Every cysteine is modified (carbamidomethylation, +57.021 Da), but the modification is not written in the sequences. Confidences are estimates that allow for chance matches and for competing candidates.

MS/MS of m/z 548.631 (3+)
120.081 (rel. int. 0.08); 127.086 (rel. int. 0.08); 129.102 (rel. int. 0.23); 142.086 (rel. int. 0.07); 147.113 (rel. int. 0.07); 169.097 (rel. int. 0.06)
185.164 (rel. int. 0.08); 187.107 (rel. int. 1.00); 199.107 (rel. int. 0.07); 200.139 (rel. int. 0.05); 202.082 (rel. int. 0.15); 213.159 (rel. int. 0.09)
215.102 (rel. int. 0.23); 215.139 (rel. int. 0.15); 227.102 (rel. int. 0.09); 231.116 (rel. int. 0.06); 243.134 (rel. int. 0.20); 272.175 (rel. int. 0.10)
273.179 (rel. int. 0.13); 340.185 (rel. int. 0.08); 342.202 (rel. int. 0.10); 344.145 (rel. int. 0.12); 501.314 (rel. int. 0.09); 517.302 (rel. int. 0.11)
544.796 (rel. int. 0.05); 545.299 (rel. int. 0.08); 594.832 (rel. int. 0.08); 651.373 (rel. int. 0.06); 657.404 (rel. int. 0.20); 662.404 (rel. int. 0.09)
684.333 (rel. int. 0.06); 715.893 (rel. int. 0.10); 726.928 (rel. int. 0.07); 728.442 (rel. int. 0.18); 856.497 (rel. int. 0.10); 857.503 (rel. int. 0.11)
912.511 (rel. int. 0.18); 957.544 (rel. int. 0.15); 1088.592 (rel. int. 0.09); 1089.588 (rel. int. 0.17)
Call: DVELVMTQAGVTRPK
Confidence: very high
Next best: none
Modifications: none; Calculated monoisotopic mass: 1642.8712 Da; Explained intensity: 63%; Bonds covered: 9 of 14; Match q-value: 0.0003; Order not shown by the fragments: D1-V2, L4-V5, G10-V11, T12-P14
Peak identities: y1-18 129.10; y1 147.11; int LV-28 185.16; a2 187.11; int LV 213.16; b2 215.10; int EL-28 215.14; int VM 231.12; int EL 243.13; int VEL 342.20; b3 344.15; y4 501.31; y10^2 544.80; y6 657.40; y7 728.44; y8 856.50; y8 13C 857.50; y9 957.54; y10 1088.59

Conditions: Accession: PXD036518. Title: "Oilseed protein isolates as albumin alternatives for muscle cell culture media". Conditions of this sample: organism: Brassica napus; material: rapeseed protein isolate; extract: alkaline extraction, acid precipitation, soluble at pH 7.2, ultrafiltration 3 kDa. Protein digestion was performed with trypsin. Instrument: Orbitrap Exploris 480, HCD.